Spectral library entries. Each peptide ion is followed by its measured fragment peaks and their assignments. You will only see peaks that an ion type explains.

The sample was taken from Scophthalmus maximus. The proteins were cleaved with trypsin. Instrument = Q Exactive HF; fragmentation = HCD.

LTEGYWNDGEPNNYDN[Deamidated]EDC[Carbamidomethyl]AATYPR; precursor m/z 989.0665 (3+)
(1589.64, 8) <y13>,
(1475.57, 19) <y12>,
(1312.52, 80) <y11>,
(1197.49, 47) <y10>,
(1165.48, 35) <b10>,
(1148.46, 22) <b10-NH3>,
(1147.48, 17) <b10-H2O>,
(1082.46, 44) <y9>,
(1019.41, 8) <b9-NH3>,
(979.42, 12) <b8>,
(962.40, 8) <b8-NH3>,
(953.41, 66) <y8>,
(900.86, 100) <y15(2+)>,
(892.36, 20) <y15-NH3(2+)>,
(891.85, 14) <y15-H2O(2+)>,
(864.39, 12) <b7>,
(838.39, 43) <y7>,
(750.34, 19) <b6>,
(732.34, 12) <b6-H2O>,
(722.35, 11) <a6>,
(678.35, 45) <y6>,
(607.32, 54) <y5>,
(564.27, 14) <b5>,
(546.26, 8) <b5-H2O>,
(536.28, 60) <y4>,
(489.21, 9) <internal PNNY>,
(435.23, 58) <y3>,
(326.15, 18) <internal PNN>,
(272.17, 79) <y2>,
(215.14, 11) <b2>,
(212.10, 20) <internal PN>,
(197.13, 11) <b2-H2O>,
(175.12, 15) <y1>,
(159.09, 9) <imm W>,
(136.08, 47) <imm Y>
ID confidence: 0.98

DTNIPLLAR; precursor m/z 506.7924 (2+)
(796.51, 12) <y7>,
(682.47, 5) <y6>,
(569.38, 100) <y5>,
(552.35, 3) <y5-NH3>,
(472.32, 6) <y4>,
(444.21, 4) <b4>,
(416.21, 5) <a4>,
(331.12, 20) <b3>,
(313.11, 14) <b3-H2O>,
(285.19, 4) <y5(2+)>,
(246.16, 4) <y2>,
(217.08, 8) <b2>,
(216.10, 3) <internal TN>,
(211.15, 3) <internal IP>,
(199.07, 8) <b2-H2O>,
(189.09, 7) <a2>,
(175.12, 8) <y1>
ID confidence: 0.99

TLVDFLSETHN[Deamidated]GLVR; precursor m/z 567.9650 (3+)
(1013.50, 27) <y9>,
(926.46, 8) <y8>,
(908.45, 10) <y8-H2O>,
(797.43, 14) <y7>,
(744.38, 34) <y13(2+)>,
(696.37, 11) <y6>,
(694.84, 28) <y12(2+)>,
(679.35, 9) <y6-NH3>,
(637.33, 19) <y11(2+)>,
(563.80, 10) <y10(2+)>,
(507.26, 13) <y9(2+)>,
(444.29, 8) <y4>,
(362.17, 9) <internal VDF>,
(215.14, 39) <b2>,
(187.14, 100) <a2>,
(175.12, 22) <y1>,
(120.08, 58) <imm F>,
(110.07, 15) <imm H>
ID confidence: 0.98